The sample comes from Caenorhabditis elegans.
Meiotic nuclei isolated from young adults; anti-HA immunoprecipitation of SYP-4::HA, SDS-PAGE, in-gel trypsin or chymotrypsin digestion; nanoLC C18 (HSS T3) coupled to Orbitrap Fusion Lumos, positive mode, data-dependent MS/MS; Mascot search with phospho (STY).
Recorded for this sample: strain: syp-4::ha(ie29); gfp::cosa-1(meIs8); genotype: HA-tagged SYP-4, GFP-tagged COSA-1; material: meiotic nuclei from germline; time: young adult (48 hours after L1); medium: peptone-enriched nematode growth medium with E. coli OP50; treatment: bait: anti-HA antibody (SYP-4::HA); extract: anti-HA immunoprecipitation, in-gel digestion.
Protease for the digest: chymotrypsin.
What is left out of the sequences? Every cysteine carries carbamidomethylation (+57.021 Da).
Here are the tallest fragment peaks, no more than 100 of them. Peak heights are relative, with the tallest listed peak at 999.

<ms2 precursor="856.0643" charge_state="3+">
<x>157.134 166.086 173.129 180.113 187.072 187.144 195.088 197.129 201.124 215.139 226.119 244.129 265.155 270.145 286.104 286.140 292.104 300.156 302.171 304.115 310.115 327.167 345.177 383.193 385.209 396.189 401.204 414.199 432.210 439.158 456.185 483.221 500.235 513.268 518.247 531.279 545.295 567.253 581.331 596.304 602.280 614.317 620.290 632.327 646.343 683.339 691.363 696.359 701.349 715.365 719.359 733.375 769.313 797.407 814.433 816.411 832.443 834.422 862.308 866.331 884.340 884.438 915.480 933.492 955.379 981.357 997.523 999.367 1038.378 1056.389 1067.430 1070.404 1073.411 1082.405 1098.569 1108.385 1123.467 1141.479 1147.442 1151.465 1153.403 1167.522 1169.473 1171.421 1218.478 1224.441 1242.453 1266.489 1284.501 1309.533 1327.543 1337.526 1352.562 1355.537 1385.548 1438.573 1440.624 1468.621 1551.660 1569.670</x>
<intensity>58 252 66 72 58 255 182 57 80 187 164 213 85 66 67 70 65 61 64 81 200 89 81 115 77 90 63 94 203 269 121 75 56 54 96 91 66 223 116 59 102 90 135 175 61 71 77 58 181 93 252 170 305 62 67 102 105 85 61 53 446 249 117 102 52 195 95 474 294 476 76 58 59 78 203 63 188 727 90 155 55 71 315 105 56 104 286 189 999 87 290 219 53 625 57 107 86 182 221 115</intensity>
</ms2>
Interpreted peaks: 166.086 y1+ +F; 265.155 y2+ +V; 581.331 y5+ +KST; 696.359 y6+ +D; 797.407 y7+ +T; 884.438 y8+ +S; 997.523 y9+ +I; 1098.569 y10+ +T; 195.088 b2+ +HG; 310.115 b3+ +D; 439.158 b4+ +E; 567.253 b5+ +K; 769.313 b7+ +SD; 884.340 b8+ +D; 999.367 b9+ +D; 1056.389 b10+ +G; 1169.473 b11+ +I; 1284.501 b12+ +D; 1355.537 b13+ +A; 1468.621 b14+ +I; 1569.670 b15+ +T; 292.104 b3-H2O+; 866.331 b8-H2O+; 981.357 b9-H2O+; 1038.378 b10-H2O+; 1151.465 b11-H2O+; 1266.489 b12-H2O+; 1337.526 b13-H2O+; 1551.660 b15-H2O+; 1141.479 a11+; 1327.543 a13+; 1440.624 a14+; 173.129 int. IS-CO; 187.072 int. DA; 187.144 int. IT-CO; 197.129 int. IT-H2O; 201.124 int. IS; 215.139 int. IT; 244.129 int. DK; 286.104 int. STD-H2O; 286.140 int. DGI; 300.156 int. IDA; 302.171 int. TIS; 304.115 int. STD; 327.167 int. EKS-H2O; 345.177 int. EKS; 401.204 int. DAIT; 432.210 int. STDK
Peptide: HGDEKSDDDGIDAITISTDKSTVF - 99%
Formula: C107H168N28O45
Calculated mass: 2565.1718 Da
Explained intensity: 67%
Bond coverage: 19 of 23
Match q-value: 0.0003
From protein: WD repeat-containing protein 55 (3E324, G5EEZ4)
Location: 269-292
Taxon: Caenorhabditis elegans
Measured neutral mass: 2565.171 Da
Order not shown by the fragments: H1-G2, S6-D7, K20-T22